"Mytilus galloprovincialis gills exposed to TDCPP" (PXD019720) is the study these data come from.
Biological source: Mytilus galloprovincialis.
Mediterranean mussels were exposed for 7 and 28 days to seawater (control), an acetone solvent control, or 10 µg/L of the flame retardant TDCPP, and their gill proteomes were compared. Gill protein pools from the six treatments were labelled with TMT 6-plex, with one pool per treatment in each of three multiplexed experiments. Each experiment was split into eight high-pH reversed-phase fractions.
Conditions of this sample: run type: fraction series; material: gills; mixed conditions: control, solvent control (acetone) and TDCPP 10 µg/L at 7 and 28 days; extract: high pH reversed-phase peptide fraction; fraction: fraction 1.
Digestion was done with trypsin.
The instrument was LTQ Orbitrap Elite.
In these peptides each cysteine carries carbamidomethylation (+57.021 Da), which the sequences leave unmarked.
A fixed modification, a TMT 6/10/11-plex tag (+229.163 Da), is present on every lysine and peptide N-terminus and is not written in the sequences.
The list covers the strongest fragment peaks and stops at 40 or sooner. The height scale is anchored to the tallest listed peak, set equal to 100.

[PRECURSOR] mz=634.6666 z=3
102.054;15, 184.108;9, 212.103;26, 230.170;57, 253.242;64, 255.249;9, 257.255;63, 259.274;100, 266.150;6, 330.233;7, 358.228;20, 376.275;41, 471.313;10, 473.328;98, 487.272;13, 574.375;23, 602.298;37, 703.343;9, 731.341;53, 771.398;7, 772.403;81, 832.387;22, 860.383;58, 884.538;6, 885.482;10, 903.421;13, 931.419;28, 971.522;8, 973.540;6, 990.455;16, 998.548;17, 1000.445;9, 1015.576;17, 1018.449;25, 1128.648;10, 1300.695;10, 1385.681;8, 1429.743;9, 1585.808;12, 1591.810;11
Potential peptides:
1. AADDEEASPNVTPK [99%]
Formula: C75[13C]8H134N18[15N]2O30
Error: -0.2 ppm
Bonds covered: 9 of 13
Protein: Radial spoke head 1 homolog (MGAL_10B001811, A0A8B6D4J4)
Position in protein: 197-210
Taxon: Mytilus galloprovincialis
Order not shown by the fragments: A1-D3, P9-V11
Marked peaks: 102.05 immonium E | 230.17 cleaved tag | 376.28 y(1) | 473.33 y(2) | 487.27 b(3) | 574.38 y(3) | 602.30 b(4) | 703.34 a(5) | 731.34 b(5) | 832.39 a(6) | 860.38 b(6) | 884.54 y(6) | 903.42 a(7) | 931.42 b(7) | 990.46 a(8) | 1000.45 b(8)-H2O | 1018.45 b(8) | 1300.70 y(10)